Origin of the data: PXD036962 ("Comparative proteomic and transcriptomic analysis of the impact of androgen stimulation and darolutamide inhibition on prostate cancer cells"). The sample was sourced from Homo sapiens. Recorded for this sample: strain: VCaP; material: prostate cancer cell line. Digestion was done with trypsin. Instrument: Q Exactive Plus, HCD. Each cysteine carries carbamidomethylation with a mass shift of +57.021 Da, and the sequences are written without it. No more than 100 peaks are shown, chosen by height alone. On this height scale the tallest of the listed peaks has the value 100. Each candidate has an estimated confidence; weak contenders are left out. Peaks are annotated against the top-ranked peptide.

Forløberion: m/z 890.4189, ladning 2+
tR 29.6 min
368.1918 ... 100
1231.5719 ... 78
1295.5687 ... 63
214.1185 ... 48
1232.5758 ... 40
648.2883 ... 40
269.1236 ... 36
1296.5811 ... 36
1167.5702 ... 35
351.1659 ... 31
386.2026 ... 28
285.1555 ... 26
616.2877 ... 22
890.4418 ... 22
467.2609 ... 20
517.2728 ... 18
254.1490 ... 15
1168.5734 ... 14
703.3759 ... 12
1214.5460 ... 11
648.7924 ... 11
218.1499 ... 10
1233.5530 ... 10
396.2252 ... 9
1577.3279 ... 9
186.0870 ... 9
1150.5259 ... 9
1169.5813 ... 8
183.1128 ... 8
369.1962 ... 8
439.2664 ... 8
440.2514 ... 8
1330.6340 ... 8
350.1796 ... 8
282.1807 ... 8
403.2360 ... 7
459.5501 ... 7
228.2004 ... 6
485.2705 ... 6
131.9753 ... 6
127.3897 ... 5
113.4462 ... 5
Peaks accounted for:
  186.09 int NA
  214.12 b2
  218.15 y2
  285.16 b3
  368.19 b4-H2O
  369.20 b4-H2O M+1
  386.20 b4
  467.26 b5-H2O
  485.27 b5
  517.27 y5
  616.29 y12-CH4SO²⁺
  648.29 y12²⁺
  648.79 y12²⁺ M+1
  703.38 y7
  1231.57 y12-CH4SO
  1232.58 y12-CH4SO M+1
  1295.57 y12
  1296.58 y12 M+1
  1330.63 y13-CH4SO
Top hit: VNATVPSNM[+15.9949]M[+15.9949]SVNGQAK - 99%
Bonds covered: 7 of 16 | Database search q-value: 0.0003 | From protein: Golgi resident protein GCP60 (ACBD3, Q9H3P7) | Organism: Homo sapiens | Neutral mass: 1778.823 Da | Residues the ladder does not order: V1-N2, P6-M10, S11-V12, N13-Q15, A16-K17